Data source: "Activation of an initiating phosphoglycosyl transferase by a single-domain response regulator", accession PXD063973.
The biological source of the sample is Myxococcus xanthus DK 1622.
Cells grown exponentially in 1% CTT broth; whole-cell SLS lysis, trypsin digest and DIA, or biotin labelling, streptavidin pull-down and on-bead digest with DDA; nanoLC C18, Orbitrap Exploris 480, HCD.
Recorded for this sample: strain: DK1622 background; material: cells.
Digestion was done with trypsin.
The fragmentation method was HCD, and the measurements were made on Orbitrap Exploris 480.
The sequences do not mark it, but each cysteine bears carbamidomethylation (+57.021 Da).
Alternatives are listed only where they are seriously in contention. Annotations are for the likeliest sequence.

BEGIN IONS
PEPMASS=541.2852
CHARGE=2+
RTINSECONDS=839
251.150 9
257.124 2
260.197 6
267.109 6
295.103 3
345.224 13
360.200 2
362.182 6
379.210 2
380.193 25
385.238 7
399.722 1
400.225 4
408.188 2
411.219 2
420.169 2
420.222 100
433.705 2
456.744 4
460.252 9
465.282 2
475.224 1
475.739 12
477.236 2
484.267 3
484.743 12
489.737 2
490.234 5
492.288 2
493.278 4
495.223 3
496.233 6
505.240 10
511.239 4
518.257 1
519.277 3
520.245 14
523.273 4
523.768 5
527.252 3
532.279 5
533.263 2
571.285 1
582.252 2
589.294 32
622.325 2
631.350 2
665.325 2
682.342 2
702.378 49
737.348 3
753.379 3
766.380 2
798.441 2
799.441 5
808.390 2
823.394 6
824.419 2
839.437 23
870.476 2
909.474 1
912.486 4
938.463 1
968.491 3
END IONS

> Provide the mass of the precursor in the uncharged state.
1080.556 Da, calculated as (m/z − 1.00728) × 2.

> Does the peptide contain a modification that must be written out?
No reportable modification.

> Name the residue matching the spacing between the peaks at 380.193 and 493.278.
They sit 113.085 apart, and that matches leucine or isoleucine (L/I) (residue mass 113.084).

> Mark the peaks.
y7²⁺: 420.22
y6: 702.38
y5: 589.29
b3: 380.19
y7: 839.44
y3: 345.22
y8²⁺: 484.74
y8-H2O²⁺: 475.74
y4: 460.25
internal HL: 251.15
internal EH: 267.11
b3-H2O: 362.18
prec-H2O²⁺: 532.28
b4: 493.28
b6: 737.35
internal HLED: 495.22
y7-H2O²⁺: 411.22
b7: 808.39
a4: 465.28
b5: 622.33
y5-H2O: 571.29

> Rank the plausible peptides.
1) LEHLEDAVR: 0.99

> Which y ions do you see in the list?
y3, y4, y5, y6, y7 and y8.